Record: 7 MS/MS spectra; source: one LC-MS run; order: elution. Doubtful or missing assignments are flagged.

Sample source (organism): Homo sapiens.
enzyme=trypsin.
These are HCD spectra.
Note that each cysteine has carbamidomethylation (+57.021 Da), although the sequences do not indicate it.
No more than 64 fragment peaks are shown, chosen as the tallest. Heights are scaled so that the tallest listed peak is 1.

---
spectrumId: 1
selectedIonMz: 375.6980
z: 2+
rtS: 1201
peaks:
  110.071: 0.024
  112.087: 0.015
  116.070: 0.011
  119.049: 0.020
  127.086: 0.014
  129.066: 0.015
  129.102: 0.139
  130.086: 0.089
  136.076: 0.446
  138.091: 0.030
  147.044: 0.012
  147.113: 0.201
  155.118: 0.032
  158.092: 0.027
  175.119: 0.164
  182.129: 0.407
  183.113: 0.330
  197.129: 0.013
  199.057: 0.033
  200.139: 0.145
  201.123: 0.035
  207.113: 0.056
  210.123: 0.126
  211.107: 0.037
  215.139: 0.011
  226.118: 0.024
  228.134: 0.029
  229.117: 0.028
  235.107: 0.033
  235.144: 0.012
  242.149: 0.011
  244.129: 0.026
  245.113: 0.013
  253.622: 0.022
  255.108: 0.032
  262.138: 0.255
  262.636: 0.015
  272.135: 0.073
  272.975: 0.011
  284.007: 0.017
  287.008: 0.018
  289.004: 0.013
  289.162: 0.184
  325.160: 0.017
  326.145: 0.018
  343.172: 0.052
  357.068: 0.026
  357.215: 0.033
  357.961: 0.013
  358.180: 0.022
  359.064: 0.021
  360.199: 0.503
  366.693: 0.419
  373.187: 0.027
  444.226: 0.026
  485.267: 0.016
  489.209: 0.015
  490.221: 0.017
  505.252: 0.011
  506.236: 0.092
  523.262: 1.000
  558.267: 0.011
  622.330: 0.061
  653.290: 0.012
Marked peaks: y1 +R (175.119); y2 +N (289.162); y3 +A (360.199); y4 +Y (523.262); y4^2 (262.138); y5 +V (622.330); b2 +QV (228.134); y1-17 (158.092); y2-17 (272.135); y3-17 (343.172); y4-18 (505.252); y4-17 (506.236); y4-17^2 (253.622); b2-18 (210.123); b2-17 (211.107); b3-18 (373.187); b4-18 (444.226); b5-18 (558.267); a2 (200.139); p-18^2 (366.693); int(YA-28) (207.113); int(YA) (235.107); imm. R-17 (112.087); imm. Y (136.076)
Top hit: QVYANR - high
From protein: Thrombospondin type-1 domain-containing protein 4 (THSD4, Q6ZMP0) | Species: Homo sapiens

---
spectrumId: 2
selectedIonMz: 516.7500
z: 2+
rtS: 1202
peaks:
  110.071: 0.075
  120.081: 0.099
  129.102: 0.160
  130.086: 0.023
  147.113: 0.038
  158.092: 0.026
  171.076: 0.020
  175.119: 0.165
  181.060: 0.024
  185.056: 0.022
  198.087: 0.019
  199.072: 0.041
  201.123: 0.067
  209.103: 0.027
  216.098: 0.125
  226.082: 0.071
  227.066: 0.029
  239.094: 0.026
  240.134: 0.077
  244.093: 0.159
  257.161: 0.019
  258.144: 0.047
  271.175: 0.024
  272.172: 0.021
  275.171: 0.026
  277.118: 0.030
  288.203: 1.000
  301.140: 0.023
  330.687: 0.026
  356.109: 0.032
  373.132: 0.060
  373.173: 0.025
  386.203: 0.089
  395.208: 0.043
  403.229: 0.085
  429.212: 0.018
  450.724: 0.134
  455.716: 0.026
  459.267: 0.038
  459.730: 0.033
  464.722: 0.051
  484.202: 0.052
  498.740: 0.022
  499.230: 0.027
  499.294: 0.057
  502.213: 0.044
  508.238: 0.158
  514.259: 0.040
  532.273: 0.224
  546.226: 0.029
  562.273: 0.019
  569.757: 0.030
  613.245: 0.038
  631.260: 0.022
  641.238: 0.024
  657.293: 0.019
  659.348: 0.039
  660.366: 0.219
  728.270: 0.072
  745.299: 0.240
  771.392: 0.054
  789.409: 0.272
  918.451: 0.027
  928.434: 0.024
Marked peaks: y1 +R (175.119); y2 +L (288.203); y3 +D (403.229); y4 +E (532.273); y5 +K (660.366); y5^2 (330.687); y6 +E (789.409); y6^2 (395.208); y7 +E (918.451); y7^2 (459.730); b2 +NE (244.093); b3 +E (373.132); b6 +KED (745.299); y1-17 (158.092); y2-17 (271.175); y3-17 (386.203); y4-18 (514.259); y6-18 (771.392); y7-18^2 (450.724); b2-18 (226.082); b2-17 (227.066); b3-17 (356.109); b4-17 (484.202); b5-17 (613.245); b6-17 (728.270); a2 (216.098); p-17^2 (508.238); int(EK-18) (240.134); int(EK) (258.144); int(KED) (373.173); int(EKED) (502.213)
Top hit: NEEKEDLR - high
From protein: Thrombospondin type-1 domain-containing protein 4 (THSD4, Q6ZMP0) | Species: Homo sapiens

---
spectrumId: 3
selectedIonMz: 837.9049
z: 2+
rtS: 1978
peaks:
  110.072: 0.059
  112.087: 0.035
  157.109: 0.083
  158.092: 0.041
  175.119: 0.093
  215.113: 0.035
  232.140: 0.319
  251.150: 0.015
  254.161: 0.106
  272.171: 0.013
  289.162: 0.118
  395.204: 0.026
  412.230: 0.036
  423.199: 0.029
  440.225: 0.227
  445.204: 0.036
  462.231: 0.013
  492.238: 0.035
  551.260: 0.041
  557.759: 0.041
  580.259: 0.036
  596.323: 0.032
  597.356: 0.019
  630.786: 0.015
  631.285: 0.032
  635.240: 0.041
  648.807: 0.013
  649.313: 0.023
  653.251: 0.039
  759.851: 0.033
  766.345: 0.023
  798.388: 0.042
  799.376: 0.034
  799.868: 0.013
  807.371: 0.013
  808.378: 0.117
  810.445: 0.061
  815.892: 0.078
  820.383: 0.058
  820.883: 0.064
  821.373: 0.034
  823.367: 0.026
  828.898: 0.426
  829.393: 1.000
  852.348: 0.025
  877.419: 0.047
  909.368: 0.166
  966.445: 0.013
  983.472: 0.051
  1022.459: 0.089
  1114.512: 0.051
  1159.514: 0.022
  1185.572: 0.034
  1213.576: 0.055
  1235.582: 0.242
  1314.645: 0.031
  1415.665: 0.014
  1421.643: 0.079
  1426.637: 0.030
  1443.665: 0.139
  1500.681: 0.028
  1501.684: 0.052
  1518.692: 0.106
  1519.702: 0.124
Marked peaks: y1 +R (175.119); y2 +G (232.140); y4 +TE (462.231); y8 (877.419); y11 +PFN (1235.582); y13 +GE (1421.643); y14 +P (1518.692); y14^2 (759.851); b2 +RP (254.161); b4 +GE (440.225); b7 +PFN (798.388); b9 +GQ (983.472); b9^2 (492.238); b10 +M (1114.512); b10^2 (557.759); b11 +V (1213.576); b13 +TE (1443.665); b14 +G (1500.681); y1-18 (157.109); y1-17 (158.092); y2-17 (215.113); y4-17 (445.204); y14-17 (1501.684); b4-17 (423.199); b9-17 (966.445); b12-18^2 (648.807); b13-17 (1426.637); a4 (412.230); a13 (1415.665); p-18^2 (828.898); p-17^2 (829.393); imm. R-17 (112.087); y14 isotope (1519.702)
Top hit: RPGEPFNGQMVTEGR - high
From protein: Thrombospondin type-1 domain-containing protein 4 (THSD4, Q6ZMP0) | Species: Homo sapiens

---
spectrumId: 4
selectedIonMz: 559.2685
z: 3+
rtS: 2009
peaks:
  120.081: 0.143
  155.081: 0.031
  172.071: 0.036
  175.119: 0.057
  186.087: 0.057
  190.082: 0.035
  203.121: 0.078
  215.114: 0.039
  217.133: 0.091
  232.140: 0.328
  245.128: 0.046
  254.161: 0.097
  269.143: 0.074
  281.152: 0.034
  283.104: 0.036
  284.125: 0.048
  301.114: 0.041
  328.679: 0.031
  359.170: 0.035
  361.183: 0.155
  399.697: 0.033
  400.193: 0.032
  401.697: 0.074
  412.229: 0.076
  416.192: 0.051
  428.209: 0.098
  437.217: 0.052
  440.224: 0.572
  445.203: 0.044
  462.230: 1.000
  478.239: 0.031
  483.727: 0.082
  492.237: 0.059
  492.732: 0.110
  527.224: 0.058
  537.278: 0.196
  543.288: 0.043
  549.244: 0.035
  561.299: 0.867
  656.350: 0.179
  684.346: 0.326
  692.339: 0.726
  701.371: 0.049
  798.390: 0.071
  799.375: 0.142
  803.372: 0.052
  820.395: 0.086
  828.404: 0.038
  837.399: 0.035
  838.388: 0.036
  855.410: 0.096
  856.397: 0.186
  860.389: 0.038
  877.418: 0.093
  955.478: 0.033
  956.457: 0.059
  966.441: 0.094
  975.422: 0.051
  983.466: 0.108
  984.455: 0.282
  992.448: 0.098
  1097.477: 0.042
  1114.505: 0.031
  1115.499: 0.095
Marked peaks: y1 +R (175.119); y2 +G (232.140); y3 +E (361.183); y4 +T (462.230); y5 +V (561.299); y5^2 (281.152); y6 +M (692.339); y7 +Q (820.395); y8 +G (877.418); y9 +N[+0.9840] (992.448); b2 +RP (254.161); b4 +GE (440.224); b5 +P (537.278); b5^2 (269.143); b6 +F (684.346); b7 +N[+0.9840] (799.375); b7^2 (400.193); b8 +G (856.397); b9 +Q (984.455); b9^2 (492.732); b10 +M (1115.499); y2-17 (215.114); y4-17 (445.203); y5-18 (543.288); y7-17 (803.372); y7-18^2 (401.697); y8-17 (860.389); y9-17 (975.422); b8-18 (838.388); b9-18 (966.441); b9-18^2 (483.727); b10-18 (1097.477); b10-18^2 (549.244); a4 (412.229); a6 (656.350); a8 (828.404); a9 (956.457); int(PG) (155.081); int(GQ) (186.087); int(PF-28) (217.133); int(PF) (245.128); int(PGE) (284.125); int(N[+0.9840]GQ) (301.114); imm. F (120.081)
Top hit: RPGEPFN[+0.9840]GQMVTEGR - fairly high
From protein: Thrombospondin type-1 domain-containing protein 4 (THSD4, Q6ZMP0) | Species: Homo sapiens

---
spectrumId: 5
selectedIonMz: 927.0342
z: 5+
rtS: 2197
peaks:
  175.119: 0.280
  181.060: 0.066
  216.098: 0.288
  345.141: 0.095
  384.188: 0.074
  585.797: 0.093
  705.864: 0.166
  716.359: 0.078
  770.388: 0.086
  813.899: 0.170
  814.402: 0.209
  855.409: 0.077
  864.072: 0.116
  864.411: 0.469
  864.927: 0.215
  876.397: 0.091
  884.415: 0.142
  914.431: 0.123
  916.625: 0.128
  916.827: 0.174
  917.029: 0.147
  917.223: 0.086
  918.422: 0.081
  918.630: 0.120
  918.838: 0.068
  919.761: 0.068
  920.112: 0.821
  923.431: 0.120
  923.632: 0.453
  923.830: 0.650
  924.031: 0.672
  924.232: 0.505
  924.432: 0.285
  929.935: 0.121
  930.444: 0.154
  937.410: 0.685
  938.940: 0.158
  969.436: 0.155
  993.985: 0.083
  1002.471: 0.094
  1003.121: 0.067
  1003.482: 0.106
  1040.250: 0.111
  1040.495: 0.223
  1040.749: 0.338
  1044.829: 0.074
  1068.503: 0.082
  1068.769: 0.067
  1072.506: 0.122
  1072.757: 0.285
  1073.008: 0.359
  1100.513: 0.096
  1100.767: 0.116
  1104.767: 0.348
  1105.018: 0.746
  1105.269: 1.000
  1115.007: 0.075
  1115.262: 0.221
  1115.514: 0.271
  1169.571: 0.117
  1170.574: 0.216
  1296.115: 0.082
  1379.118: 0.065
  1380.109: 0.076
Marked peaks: y1 +R (175.119); y12^2 (705.864); y13^2 +E (770.388); y14^2 +S (813.899); y15^2 +T (864.411); y17^2 +MF (1003.482); y24^3 (920.112); b2 +SQ (216.098); b3 +E (345.141); b16^2 (937.410); b19^2 +LRG (1100.513); b24^2 (1379.118); b24^3 (919.761); b26^3 +FT (1002.471); y15-18^2 (855.409); p-18^5 (923.431); p-17^5 (923.632); y14^2 isotope (814.402); p-17^5 isotope (923.830); p-17^5 2nd isotope (924.031); p-17^5 3rd isotope (924.232)
Top hit: SQEEGEQKGRNEEKEDLRGEAPEMFTSESAQTFPVRHPDR - fairly high
From protein: Thrombospondin type-1 domain-containing protein 4 (THSD4, Q6ZMP0) | Species: Homo sapiens

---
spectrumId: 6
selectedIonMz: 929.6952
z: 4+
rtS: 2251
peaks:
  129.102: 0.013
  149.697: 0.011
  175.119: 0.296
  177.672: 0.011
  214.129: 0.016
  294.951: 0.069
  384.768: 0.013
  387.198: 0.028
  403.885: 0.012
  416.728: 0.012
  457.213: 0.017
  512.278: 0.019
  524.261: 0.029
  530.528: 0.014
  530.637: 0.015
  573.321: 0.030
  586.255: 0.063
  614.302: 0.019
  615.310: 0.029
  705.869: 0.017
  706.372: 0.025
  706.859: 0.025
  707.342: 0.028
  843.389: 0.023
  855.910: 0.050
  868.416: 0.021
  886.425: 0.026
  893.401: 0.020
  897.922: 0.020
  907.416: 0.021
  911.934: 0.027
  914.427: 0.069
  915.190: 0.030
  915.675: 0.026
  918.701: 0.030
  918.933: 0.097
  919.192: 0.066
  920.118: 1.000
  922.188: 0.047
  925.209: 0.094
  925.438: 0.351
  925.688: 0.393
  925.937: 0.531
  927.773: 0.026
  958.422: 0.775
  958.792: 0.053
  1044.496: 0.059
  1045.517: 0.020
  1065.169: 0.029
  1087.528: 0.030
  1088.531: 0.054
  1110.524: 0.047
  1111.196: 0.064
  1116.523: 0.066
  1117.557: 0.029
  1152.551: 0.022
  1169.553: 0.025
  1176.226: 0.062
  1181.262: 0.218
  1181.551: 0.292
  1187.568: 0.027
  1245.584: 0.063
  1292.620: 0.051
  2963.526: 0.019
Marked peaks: y1 +R (175.119); y3 +PD (387.198); y4 +H (524.261); y8^2 (512.278); y12^2 (705.869); y19^2 (1116.523); y24^3 (920.118); b2 +GR (214.129); b4 +NE (457.213); b5 +E (586.255); b7 +KE (843.389); b8 +D (958.422); b10^2 +LR (614.302); b12^2 +GE (707.342); b15^2 +APE (855.910); b29^3 (1110.524); p-18^4 (925.209); p-17^4 (925.438); y12^2 isotope (706.372); p-17^4 isotope (925.688); p-17^4 2nd isotope (925.937)
Top hit: GRNEEKEDLRGEAPEMFTSESAQTFPVRHPDR - fairly high
From protein: Thrombospondin type-1 domain-containing protein 4 (THSD4, Q6ZMP0) | Species: Homo sapiens

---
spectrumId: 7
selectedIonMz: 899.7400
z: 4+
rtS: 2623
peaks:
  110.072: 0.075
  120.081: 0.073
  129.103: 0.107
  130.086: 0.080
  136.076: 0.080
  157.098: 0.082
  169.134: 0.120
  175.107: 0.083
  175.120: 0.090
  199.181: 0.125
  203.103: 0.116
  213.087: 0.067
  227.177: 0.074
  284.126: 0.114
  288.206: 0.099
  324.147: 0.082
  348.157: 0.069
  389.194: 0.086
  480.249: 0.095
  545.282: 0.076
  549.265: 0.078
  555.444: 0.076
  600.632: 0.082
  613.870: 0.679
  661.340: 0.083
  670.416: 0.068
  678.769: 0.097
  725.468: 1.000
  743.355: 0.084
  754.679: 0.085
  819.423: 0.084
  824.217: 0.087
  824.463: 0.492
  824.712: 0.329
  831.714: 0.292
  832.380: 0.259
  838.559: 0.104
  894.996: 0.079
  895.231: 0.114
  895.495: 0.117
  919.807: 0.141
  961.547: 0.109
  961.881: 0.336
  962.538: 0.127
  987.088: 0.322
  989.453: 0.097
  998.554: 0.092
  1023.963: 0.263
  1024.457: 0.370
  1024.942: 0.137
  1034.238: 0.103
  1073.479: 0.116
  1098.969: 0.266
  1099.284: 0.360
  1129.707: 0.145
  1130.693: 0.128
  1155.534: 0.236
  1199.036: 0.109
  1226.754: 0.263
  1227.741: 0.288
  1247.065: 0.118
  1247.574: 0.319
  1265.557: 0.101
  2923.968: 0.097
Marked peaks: y1 +R (175.120); y2 +I (288.206); y6 (725.468); y7 +I (838.559); y10 +PGH (1129.707); y11 +P (1226.754); y11^2 (613.870); y12^2 +L (670.416); y19^2 (987.088); y27^3 (961.547); y31^4 (824.217); b27^3 (919.807); b2-18 (213.087); b3-18 (284.126); b5-18 (480.249); a2 (203.103); p-18^4 (894.996); p-17^4 (895.231); int(PPGH) (389.194); imm. H (110.072); y31^4 isotope (824.463); y31^4 2nd isotope (824.712); y27^3 isotope (961.881)
Top hit: ETAPVSQPENKPESKPGPVGPELPPGHIPIQVIR at M+1 - low